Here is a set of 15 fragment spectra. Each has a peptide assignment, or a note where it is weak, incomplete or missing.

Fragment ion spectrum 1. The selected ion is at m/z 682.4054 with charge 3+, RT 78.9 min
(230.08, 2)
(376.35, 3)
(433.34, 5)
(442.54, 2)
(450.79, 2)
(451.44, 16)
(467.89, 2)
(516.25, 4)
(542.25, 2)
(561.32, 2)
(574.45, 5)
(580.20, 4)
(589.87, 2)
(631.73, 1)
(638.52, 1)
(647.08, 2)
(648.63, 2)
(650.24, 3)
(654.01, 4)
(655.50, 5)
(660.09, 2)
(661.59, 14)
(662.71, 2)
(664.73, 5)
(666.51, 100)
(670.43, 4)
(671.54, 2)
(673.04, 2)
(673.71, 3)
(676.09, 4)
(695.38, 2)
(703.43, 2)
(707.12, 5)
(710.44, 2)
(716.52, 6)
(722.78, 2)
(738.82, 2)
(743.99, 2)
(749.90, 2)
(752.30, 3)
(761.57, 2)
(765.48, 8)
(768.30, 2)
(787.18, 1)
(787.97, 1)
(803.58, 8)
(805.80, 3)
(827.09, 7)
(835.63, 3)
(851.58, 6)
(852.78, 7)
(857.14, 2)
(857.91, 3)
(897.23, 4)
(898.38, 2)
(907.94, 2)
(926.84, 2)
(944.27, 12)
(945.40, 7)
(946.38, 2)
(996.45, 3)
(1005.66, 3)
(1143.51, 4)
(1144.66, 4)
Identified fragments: y1 at 376.35, y5²⁺ at 451.44, y7²⁺ at 574.45, b5 at 655.50, b6 at 768.30, y13²⁺ at 851.58, b9 at 1143.51
Ranking:
* [TMT6plex]-LGAALIEMDQQLRK[TMT6plex] via the M+1 peak | strong, 85%

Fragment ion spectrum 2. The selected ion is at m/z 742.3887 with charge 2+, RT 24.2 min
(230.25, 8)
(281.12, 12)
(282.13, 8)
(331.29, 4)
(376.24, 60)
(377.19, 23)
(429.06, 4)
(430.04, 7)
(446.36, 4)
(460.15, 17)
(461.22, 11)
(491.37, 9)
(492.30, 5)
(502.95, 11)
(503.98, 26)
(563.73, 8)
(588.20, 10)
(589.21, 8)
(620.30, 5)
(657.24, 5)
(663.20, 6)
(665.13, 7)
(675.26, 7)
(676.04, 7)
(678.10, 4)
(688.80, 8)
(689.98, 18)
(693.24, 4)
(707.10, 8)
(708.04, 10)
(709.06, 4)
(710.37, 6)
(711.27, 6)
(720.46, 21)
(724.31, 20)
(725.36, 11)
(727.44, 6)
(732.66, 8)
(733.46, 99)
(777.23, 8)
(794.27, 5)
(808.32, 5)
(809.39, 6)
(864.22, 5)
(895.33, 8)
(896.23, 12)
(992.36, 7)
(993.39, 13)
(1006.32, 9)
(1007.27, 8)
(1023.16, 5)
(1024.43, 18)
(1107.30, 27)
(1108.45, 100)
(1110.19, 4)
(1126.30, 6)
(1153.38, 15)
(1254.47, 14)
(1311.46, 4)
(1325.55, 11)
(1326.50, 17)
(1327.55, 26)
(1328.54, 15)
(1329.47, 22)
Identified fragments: b1 at 331.29, y1 at 376.24, b2 at 460.15, y2 at 491.37, b3 at 588.20, y3 at 620.30, b4-H2O at 657.24, b4 at 675.26, y4 at 707.10, prec-H2O²⁺ at 732.66, y5 at 808.32, y6 at 895.33, b7 at 992.36, y7-NH3 at 1006.32, b8 at 1107.30
Ranking:
* [TMT6plex]-TEQSTSEDK[TMT6plex] via the M+1 peak | very strong, 98%

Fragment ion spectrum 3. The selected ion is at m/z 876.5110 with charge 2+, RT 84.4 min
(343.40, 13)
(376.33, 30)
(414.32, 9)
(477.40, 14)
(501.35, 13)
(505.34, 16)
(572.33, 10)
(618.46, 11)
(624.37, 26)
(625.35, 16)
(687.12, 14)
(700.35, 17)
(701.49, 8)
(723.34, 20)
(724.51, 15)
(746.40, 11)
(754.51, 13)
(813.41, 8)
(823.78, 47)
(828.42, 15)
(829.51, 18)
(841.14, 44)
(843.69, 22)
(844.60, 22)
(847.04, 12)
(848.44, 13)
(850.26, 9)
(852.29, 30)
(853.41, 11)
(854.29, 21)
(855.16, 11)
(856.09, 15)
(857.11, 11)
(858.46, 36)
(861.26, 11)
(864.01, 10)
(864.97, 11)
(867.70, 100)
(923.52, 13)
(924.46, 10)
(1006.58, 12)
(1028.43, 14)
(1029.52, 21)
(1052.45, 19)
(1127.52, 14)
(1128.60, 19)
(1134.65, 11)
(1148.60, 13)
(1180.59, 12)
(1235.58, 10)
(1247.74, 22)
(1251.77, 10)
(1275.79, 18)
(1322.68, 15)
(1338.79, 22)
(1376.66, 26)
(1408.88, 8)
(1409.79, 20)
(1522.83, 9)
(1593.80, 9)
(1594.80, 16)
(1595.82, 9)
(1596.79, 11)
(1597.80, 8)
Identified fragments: b1 at 343.40, y1 at 376.33, b2 at 414.32, y2 at 477.40, b3 at 501.35, b4 at 572.33, y3 at 624.37, b5 at 700.35, b5 isotope at 701.49, y4 at 723.34, b6 at 829.51, y5 at 852.29, y5 isotope at 853.41, prec-H2O²⁺ at 867.70, y6 at 923.52, b8 at 1029.52, y7 at 1052.45, b9 at 1128.60, y8 at 1180.59, y9 at 1251.77, b10 at 1275.79, y10 at 1338.79, b11 at 1376.66, y11 at 1409.79
Ranking:
* [TMT6plex]-LASAQQ[Deamidated]AEVFTK[TMT6plex] | moderate, 75%
* [TMT6plex]-LASAQ[Deamidated]QAEVFTK[TMT6plex] | very weak, 5%
* [TMT6plex]-LASAQQAEVFTK[TMT6plex] via the M+1 peak | very weak, 5%
The extra dalton could be deamidation or an isotope peak.

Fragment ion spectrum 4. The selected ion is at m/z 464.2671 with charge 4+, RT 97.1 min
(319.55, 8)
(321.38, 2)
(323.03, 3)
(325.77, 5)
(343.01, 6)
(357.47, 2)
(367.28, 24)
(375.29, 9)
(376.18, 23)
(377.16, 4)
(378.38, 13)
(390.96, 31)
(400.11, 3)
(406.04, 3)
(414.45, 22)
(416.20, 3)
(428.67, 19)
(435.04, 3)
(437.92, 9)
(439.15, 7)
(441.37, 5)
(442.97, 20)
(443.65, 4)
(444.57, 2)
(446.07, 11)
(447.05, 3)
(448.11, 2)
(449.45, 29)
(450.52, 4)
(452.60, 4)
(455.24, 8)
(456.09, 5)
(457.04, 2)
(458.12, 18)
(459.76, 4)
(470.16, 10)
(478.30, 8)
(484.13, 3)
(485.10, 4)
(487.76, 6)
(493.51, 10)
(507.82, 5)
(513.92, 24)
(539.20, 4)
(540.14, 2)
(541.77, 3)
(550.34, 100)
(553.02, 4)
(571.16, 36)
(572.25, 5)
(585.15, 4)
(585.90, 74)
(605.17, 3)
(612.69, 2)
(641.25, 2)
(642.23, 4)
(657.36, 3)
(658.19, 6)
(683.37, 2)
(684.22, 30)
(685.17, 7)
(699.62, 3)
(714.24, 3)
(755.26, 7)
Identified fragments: b1 at 343.01, y6³⁺ at 367.28, y4²⁺ at 375.29, y1 at 376.18, y1 isotope at 377.16, b5²⁺ at 378.38, y7³⁺ at 390.96, y8³⁺ at 428.67, b6²⁺ at 458.12, y5²⁺ at 470.16, b10³⁺ at 493.51, y6²⁺ at 550.34, b3 at 571.16, b3 isotope at 572.25, y7²⁺ at 585.90, b4 at 684.22, b4 isotope at 685.17, b5 at 755.26
Ranking:
* [TMT6plex]-ILDIAC[Carbamidomethyl]W[Trp->Kynurenin]VHHK[TMT6plex] | strong, 90%

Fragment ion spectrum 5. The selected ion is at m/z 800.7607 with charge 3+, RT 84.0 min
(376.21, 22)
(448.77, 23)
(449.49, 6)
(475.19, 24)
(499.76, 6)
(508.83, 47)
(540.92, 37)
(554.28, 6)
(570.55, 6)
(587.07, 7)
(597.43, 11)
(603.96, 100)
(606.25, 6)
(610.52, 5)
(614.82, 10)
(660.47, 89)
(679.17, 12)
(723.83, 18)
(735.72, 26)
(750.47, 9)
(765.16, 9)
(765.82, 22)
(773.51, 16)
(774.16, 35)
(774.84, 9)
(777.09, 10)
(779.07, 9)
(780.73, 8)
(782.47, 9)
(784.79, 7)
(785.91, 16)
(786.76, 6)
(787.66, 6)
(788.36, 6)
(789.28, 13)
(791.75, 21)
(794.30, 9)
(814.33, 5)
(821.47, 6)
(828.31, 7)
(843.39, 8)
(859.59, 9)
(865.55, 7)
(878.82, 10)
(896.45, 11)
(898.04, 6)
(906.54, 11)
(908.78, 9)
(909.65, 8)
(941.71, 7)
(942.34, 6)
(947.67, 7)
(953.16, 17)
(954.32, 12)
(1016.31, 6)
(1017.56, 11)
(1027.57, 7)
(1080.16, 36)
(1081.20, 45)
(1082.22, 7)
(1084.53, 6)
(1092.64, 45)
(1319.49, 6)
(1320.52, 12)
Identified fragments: y8²⁺ at 448.77, y10²⁺ at 540.92, y5 at 587.07, y11²⁺ at 597.43, b10²⁺ at 603.96, b11²⁺ at 660.47, y14²⁺ at 723.83, y15²⁺ at 780.73, b14-H2O²⁺ at 791.75, prec-H2O³⁺ at 794.30, b7 at 953.16, b7 isotope at 954.32, y10 at 1080.16, b11 at 1319.49
Ranking:
* [TMT6plex]-TPTVPDLPGVLPSPPDGPEER via the M+1 peak | moderate, 80%

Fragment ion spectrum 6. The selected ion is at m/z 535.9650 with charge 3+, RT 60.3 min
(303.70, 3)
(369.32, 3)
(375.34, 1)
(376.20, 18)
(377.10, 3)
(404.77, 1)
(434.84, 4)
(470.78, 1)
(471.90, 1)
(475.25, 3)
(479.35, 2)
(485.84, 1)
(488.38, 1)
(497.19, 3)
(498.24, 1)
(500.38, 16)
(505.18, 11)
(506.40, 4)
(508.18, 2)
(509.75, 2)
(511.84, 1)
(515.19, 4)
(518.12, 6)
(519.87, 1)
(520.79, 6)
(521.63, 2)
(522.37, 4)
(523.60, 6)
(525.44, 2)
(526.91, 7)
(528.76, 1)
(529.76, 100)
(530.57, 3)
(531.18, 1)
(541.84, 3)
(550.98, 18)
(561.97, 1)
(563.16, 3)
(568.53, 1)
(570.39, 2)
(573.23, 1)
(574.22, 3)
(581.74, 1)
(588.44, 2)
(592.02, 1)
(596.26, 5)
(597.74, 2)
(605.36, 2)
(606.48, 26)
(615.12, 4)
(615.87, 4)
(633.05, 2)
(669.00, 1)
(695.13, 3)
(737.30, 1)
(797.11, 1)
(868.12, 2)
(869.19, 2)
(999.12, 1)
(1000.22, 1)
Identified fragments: y3²⁺ at 303.70, y4²⁺ at 369.32, y1 at 376.20, y1 isotope at 377.10, b5²⁺ at 434.84, b6²⁺ at 500.38, y2 at 505.18, prec-H2O³⁺ at 529.76, b7-H2O²⁺ at 541.84, b7²⁺ at 550.98, y3 or b8-H2O²⁺ at 606.48
Ranking:
* [TMT6plex]-QYLYAMTEK[TMT6plex] via the M+1 peak | very strong, 99%

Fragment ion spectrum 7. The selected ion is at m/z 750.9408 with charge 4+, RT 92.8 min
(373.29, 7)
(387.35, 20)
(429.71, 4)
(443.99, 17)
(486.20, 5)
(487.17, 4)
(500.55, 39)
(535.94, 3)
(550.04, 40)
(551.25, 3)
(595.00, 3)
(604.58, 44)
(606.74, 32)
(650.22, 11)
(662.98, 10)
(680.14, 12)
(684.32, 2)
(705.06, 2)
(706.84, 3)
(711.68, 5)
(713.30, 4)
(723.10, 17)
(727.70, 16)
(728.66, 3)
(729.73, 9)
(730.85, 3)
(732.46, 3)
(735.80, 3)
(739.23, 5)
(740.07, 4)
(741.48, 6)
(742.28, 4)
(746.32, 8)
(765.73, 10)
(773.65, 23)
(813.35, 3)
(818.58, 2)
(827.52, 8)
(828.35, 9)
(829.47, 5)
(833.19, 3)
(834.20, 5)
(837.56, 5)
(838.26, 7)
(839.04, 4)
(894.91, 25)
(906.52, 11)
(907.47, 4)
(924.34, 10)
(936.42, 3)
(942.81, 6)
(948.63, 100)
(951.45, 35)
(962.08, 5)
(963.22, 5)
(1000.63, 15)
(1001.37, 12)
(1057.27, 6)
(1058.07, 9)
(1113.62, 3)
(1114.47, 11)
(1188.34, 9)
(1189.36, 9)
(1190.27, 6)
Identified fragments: b3²⁺ at 387.35, b4²⁺ at 443.99, b5²⁺ at 500.55, b6²⁺ at 550.04, y9²⁺ at 595.00, b10³⁺ at 604.58, b7²⁺ at 606.74, b8²⁺ at 662.98, b12³⁺ at 680.14, b13³⁺ at 723.10, b9²⁺ at 727.70, b14³⁺ at 765.73, y10²⁺ or b3 at 773.65, b15³⁺ at 827.52, y12²⁺ at 894.91, b10²⁺ at 906.52, y13²⁺ at 951.45, y14²⁺ at 1000.63, y15²⁺ at 1057.27, y16²⁺ at 1113.62, y9 at 1188.34, y9 isotope at 1189.36
Ranking:
* [TMT6plex]-K[TMT6plex]GELLVIIEK[TMT6plex]PEEQWWSAR via the M+2 peak | very strong, 99%

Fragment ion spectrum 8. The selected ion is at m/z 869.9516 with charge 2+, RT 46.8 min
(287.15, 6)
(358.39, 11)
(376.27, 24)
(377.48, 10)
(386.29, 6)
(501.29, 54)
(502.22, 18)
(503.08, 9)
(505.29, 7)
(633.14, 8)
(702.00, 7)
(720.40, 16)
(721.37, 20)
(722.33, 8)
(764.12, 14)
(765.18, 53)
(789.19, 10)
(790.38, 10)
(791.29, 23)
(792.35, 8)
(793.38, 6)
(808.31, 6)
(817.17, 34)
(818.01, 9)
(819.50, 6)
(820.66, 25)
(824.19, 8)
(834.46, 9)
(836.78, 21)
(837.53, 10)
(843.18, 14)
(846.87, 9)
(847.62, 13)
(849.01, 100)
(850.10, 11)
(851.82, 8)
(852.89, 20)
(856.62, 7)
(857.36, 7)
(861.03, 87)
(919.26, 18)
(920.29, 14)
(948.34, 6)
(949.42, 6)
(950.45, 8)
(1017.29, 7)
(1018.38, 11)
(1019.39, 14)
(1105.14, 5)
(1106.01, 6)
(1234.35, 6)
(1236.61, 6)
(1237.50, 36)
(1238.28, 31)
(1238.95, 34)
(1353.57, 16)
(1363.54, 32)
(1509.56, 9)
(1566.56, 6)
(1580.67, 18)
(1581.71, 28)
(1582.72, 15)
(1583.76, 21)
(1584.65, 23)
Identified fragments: b1 at 287.15, a2 or y1-H2O at 358.39, y1 at 376.27, b2 at 386.29, b3 at 501.29, b3 isotope at 502.22, y2 at 505.29, y3 or a4 at 633.14, y4 at 720.40, b5 at 789.19, y5 at 819.50, y6 at 948.34, b7 at 1017.29, y8 at 1236.61
Ranking:
* [TMT6plex]-GVDC[Carbamidomethyl]QEVSQEK[TMT6plex] via the M+2 peak | strong, 90%

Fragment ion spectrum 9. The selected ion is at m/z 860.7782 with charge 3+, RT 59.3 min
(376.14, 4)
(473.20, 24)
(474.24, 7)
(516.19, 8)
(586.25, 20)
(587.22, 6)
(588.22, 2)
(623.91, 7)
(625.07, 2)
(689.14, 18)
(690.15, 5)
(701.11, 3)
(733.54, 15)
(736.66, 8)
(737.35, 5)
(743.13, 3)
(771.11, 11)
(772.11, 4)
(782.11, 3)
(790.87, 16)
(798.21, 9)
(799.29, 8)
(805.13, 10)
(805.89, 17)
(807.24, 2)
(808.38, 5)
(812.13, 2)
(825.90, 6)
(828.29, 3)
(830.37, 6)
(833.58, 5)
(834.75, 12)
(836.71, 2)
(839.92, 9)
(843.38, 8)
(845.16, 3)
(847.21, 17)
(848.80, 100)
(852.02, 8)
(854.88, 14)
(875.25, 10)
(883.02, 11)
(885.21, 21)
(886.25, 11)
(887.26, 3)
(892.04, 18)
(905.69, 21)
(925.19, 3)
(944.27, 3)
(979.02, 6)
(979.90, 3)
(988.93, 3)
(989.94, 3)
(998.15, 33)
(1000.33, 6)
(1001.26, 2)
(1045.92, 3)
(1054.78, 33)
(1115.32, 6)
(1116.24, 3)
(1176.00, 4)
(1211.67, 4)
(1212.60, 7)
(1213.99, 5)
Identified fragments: y1 at 376.14, y2 at 473.20, y2 isotope at 474.24, y3 at 586.25, y3 isotope at 587.22, b8²⁺ at 733.54, y9²⁺ at 736.66, b4 at 771.11, b4 isotope at 772.11, b9²⁺ at 790.87, y5 at 798.21, y10²⁺ at 805.89, y11²⁺ or b10²⁺ at 848.80, prec-H2O³⁺ at 854.88, b11-H2O²⁺ at 883.02, y6 at 885.21, y6 isotope at 886.25, b11²⁺ at 892.04, y12²⁺ at 905.69, y13²⁺ at 979.02, b13²⁺ at 998.15, y7 at 1000.33, y7 isotope at 1001.26, y14²⁺ or b14²⁺ at 1054.78, y8 at 1115.32, y8 isotope at 1116.24
Ranking:
* [TMT6plex]-NEC[Trioxidation]FLSHK[TMT6plex]DDSPDLPK[TMT6plex] | strong, 85%

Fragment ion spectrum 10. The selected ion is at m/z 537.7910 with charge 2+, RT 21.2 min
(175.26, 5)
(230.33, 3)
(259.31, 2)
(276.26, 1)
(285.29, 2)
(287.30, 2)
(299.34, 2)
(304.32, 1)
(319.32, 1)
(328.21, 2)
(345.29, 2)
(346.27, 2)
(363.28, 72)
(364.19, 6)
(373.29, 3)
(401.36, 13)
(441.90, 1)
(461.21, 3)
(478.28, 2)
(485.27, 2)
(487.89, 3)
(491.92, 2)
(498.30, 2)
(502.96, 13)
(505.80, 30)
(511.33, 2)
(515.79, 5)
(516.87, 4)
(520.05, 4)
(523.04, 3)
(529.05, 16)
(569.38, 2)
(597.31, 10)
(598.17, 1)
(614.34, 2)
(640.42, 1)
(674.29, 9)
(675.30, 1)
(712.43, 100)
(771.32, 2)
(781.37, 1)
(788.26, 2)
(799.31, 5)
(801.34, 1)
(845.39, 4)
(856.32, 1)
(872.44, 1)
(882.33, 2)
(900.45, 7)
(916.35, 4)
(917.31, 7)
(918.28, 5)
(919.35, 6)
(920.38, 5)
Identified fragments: y1 at 175.26, b1 at 287.30, y3-NH3 at 346.27, y3 at 363.28, y3 isotope at 364.19, a2 at 373.29, b2 at 401.36, y4-NH3 at 461.21, b3 at 498.30, prec-H2O²⁺ at 529.05, a4 at 569.38, b4 at 597.31, b4 isotope at 598.17, y6 at 674.29, y6 isotope at 675.30, b5 at 712.43, y7 at 788.26, b6 at 799.31, b7 at 900.45
Ranking:
* [TMT6plex]-GNPVN[Deamidated]STR | very strong, 99%

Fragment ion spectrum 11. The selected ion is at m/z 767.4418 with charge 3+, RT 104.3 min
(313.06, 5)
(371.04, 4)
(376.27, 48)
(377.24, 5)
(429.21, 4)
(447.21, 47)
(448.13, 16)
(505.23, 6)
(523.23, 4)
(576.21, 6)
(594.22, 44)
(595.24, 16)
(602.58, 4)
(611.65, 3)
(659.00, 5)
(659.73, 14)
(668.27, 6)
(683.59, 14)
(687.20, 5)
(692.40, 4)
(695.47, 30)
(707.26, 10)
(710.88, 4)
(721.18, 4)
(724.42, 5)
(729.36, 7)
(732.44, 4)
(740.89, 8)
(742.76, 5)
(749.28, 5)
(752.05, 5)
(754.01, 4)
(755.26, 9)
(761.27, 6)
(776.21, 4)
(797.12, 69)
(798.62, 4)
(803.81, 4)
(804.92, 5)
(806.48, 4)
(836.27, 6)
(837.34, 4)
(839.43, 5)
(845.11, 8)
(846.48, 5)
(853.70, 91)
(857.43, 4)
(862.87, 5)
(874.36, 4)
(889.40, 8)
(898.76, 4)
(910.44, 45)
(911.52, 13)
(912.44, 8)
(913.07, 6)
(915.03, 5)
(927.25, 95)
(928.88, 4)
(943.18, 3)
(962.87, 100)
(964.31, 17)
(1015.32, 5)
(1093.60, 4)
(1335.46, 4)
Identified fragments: y1 at 376.27, y1 isotope at 377.24, y2-H2O at 429.21, y2 at 447.21, y2 isotope at 448.13, y3-H2O at 576.21, y3 at 594.22, y3 isotope at 595.24, b9²⁺ at 611.65, b10-H2O²⁺ or b10-NH3²⁺ at 659.73, y10²⁺ at 695.47, y4 at 707.26, b11²⁺ at 732.44, y11²⁺ at 752.05, b12²⁺ or b5 at 797.12, y5 at 836.27, b13²⁺ at 853.70, b6 at 910.44, b6 isotope at 911.52, b14²⁺ at 927.25, b15²⁺ at 962.87, y6 at 964.31, b10 at 1335.46
Ranking:
* [TMT6plex]-NPNLEIPNTLQELFAK[TMT6plex] via the M+1 peak | very strong, 99%

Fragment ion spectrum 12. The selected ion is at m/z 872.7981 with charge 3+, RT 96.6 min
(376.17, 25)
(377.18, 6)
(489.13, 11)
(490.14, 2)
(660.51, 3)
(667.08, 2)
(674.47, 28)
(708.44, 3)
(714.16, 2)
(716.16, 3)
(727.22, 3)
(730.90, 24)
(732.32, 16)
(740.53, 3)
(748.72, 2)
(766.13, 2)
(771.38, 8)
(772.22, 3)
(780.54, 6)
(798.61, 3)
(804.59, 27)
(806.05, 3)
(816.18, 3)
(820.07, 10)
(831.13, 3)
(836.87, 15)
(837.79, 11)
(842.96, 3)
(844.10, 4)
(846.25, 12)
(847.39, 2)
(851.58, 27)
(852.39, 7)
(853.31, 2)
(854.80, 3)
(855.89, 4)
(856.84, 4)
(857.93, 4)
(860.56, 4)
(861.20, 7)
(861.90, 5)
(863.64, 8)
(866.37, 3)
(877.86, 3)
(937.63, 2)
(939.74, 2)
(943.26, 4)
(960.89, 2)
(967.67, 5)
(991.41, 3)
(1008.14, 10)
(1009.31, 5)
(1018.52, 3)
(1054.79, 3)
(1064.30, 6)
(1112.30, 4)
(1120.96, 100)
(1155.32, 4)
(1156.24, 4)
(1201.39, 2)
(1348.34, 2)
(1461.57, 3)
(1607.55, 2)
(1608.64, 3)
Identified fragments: y1 at 376.17, y1 isotope at 377.18, y2 at 489.13, y2 isotope at 490.14, b9²⁺ at 674.47, y9²⁺ at 708.44, y4-H2O at 714.16, b4 at 727.22, b10²⁺ at 730.90, y4 at 732.32, b11²⁺ at 804.59, y11²⁺ at 836.87, y5 at 861.20, b12²⁺ at 877.86, b6 at 943.26, y6 at 1008.14, y6 isotope at 1009.31, b16²⁺ at 1120.96, y7 at 1155.32, b11 at 1607.55
Ranking:
* [TMT6plex]-QQQLESEQFLFFEDQLK[TMT6plex] via the M+1 peak | very strong, 99%

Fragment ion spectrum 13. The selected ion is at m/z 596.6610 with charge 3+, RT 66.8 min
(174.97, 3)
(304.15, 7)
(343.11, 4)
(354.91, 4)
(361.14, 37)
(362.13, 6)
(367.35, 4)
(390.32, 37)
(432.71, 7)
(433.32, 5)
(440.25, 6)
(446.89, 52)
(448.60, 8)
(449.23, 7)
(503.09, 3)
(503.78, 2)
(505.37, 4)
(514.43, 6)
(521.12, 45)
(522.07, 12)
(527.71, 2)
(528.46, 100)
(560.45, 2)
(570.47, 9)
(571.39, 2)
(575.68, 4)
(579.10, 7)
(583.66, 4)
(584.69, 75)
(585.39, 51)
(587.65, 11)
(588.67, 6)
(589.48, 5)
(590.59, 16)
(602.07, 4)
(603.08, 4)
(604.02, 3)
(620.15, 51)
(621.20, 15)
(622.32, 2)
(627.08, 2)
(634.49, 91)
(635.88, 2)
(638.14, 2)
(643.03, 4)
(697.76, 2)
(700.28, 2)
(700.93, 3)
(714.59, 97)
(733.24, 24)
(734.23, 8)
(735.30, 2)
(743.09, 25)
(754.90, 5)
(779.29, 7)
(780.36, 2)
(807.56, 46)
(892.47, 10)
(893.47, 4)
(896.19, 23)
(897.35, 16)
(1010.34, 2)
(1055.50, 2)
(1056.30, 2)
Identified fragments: y1 at 174.97, y2 at 304.15, y3-H2O at 343.11, y3 at 361.14, y3 isotope at 362.13, b5²⁺ at 390.32, b6²⁺ at 446.89, y7²⁺ at 448.60, y4-H2O at 503.09, y8²⁺ at 505.37, y4 at 521.12, y4 isotope at 522.07, b7²⁺ at 528.46, b8²⁺ at 584.69, prec-H2O³⁺ at 590.59, y5 at 620.15, y5 isotope at 621.20, b9²⁺ at 634.49, b10²⁺ at 714.59, y6 at 733.24, y6 isotope at 734.23, b11²⁺ at 743.09, b5 at 779.29, b5 isotope at 780.36, b12²⁺ at 807.56, b6 at 892.47, b6 isotope at 893.47, b7 at 1055.50
Ranking:
* [TMT6plex]-HLVEALYLVC[Carbamidomethyl]GER | very strong, 99%

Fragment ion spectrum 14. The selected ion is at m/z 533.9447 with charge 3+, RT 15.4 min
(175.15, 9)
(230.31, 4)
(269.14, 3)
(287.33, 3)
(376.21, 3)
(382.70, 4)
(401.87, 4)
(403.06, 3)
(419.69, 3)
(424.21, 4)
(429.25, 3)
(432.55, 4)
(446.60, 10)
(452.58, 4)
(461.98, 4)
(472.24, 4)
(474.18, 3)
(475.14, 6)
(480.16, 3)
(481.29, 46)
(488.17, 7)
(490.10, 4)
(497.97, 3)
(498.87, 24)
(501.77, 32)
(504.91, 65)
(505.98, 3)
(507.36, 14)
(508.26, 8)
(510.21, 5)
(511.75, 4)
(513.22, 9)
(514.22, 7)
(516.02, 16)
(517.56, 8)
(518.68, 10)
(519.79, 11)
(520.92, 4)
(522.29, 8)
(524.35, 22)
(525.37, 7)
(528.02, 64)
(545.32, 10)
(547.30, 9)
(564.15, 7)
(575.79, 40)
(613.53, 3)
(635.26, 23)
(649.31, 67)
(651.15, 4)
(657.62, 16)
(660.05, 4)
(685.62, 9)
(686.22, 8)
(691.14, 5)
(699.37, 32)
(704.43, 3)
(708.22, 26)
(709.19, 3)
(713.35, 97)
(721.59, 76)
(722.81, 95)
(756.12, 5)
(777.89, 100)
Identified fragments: y1 at 175.15, y8²⁺ or b7²⁺ at 446.60, b4 at 488.17, y4 at 507.36, b9²⁺ at 518.68, b5 at 545.32, b10²⁺ or y5-NH3 at 547.30, y5 at 564.15, b11²⁺ at 575.79, b12²⁺ at 649.31, y6 at 651.15, y13²⁺ at 657.62, y7 or b6 at 708.22, b13²⁺ at 713.35
Ranking:
* [TMT6plex]-GSGGGYR[Dimethyl]GSGGFQR | moderate, 80%

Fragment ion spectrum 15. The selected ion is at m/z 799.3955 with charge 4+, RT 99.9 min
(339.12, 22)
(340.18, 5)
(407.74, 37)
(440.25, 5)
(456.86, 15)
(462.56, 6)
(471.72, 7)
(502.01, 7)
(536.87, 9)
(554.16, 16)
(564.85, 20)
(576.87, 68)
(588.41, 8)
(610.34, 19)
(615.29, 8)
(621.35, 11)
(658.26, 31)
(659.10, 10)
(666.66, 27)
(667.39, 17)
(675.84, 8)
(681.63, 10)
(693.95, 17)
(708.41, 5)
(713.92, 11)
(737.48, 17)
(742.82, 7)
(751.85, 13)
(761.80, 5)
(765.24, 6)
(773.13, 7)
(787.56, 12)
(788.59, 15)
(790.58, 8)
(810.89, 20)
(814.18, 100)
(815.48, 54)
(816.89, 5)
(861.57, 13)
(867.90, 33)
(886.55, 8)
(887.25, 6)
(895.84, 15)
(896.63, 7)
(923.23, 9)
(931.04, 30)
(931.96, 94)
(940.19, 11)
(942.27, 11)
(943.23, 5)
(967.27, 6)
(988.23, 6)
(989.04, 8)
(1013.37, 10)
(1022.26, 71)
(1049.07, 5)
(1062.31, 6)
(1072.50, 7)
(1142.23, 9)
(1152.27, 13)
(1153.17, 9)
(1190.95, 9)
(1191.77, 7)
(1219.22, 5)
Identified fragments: y7²⁺ at 407.74, b2 at 440.25, y8²⁺ at 471.72, b3 at 554.16, y10²⁺ at 576.87, b8²⁺ at 610.34, y11²⁺ at 658.26, y12²⁺ at 693.95, y13²⁺ at 737.48, b5 at 765.24, y14²⁺ at 787.56, y7 at 814.18, b12²⁺ at 861.57, y15²⁺ at 867.90, b13-H2O²⁺ at 895.84, y16²⁺ at 931.96, b14²⁺ at 940.19, y8 at 942.27, y8 isotope at 943.23, y17²⁺ at 988.23, b15²⁺ at 1022.26, b7 at 1072.50, y19²⁺ at 1142.23, y10 at 1152.27, y10 isotope at 1153.17, b18²⁺ at 1190.95
Ranking:
* [TMT6plex]-PLNPNFC[Carbamidomethyl]FLQC[Carbamidomethyl]TSAYPLQPEDANLR | very strong, 99%

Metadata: The sample was prepared from Mus musculus. The protease here was trypsin. Frag. method: CID. MS2 resolution: low (0.5 m/z tolerance).